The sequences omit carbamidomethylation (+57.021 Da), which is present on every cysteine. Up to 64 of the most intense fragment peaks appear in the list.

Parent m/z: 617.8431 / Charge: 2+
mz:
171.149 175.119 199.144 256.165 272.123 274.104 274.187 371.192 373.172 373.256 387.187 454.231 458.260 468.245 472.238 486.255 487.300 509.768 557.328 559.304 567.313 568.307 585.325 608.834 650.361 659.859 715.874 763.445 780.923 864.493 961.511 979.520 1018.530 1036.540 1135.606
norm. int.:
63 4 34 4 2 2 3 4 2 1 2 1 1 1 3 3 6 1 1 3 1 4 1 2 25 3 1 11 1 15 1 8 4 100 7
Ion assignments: 175.119 (y1) | 274.187 (y2) | 373.256 (y3) | 487.300 (y4) | 650.361 (y5) | 763.445 (y6) | 864.493 (y7) | 979.520 (y8) | 1036.540 (y9) | 1135.606 (y10) | 568.307 (y10^2) | 199.144 (b2) | 256.165 (b3) | 371.192 (b4) | 472.238 (b5) | 585.325 (b6) | 1018.530 (y9-H2O) | 509.768 (y9-H2O^2) | 559.304 (y10-H2O^2) | 454.231 (b5-H2O) | 567.313 (b6-H2O) | 171.149 (a2) | 557.328 (a6) | 608.834 (p-H2O^2) | 272.123 (internal VGD) | 274.104 (internal GDT) | 373.172 (internal VGDT) | 387.187 (internal GDTI)
Likeliest peptide: VVGDTIYNVVR
Probability correct: 0.99
Alternatives: -
Mods: none
Chemical formula: C55H91N15O17
Error: -0.1 ppm
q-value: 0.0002
Taxon: Schizosaccharomyces pombe
Neutral mass: 1233.672 Da

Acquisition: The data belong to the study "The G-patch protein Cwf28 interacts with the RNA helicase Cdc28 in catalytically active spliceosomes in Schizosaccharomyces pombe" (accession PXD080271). Sample from Schizosaccharomyces pombe. Conditions of this sample: strain: h- cwf28-TAP::KanMX4; genotype: Cwf28 C-terminally TAP-tagged; material: tandem affinity purification eluate from cells; treatment: bait: Cwf28-TAP; medium: YE + 5S, 32 °C; extract: tandem affinity purification, tryptic digest. Peptides were produced with trypsin as the protease. The mass spectrometer used was LTQ Orbitrap Elite, with HCD as the fragmentation method.